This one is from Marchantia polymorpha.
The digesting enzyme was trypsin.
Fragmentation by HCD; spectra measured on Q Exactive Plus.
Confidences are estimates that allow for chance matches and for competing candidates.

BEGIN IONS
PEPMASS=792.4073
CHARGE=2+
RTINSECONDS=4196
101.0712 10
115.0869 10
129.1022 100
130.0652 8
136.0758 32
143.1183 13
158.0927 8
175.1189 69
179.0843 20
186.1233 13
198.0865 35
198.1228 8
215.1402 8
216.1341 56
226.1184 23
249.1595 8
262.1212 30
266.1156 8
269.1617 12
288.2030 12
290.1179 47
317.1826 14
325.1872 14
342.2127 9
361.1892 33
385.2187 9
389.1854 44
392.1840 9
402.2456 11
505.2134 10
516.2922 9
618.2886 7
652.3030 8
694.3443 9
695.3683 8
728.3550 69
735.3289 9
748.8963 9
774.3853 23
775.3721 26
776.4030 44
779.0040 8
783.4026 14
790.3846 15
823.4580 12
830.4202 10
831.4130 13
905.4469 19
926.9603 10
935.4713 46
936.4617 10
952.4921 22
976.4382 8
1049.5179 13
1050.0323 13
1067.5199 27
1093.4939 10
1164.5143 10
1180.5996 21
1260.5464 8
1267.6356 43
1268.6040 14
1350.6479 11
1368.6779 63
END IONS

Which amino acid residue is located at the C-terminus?
Arginine (R)

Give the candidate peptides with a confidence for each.
SKTSLDEQMYLLR
Confidence: very high
Other candidates: none

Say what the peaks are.
y1 175.1189
y2 288.2030
y7 952.4921
y8 1067.5199
y9 1180.5996
y10 1267.6356
y11 1368.6779
y12++ 748.8963
b2 216.1341
b3 317.1826
y1-NH3 158.0927
y7-NH3 935.4713
y8-H2O 1049.5179
b2-H2O 198.1228
parent-H2O++ 783.4026
imm Q 101.0712
imm Y 136.0758

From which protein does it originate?
glutamate synthase (NADH) (Mp_1g25420, A0AAF6AU64), residues 279 to 291 (other genes whose proteins hold it: 1).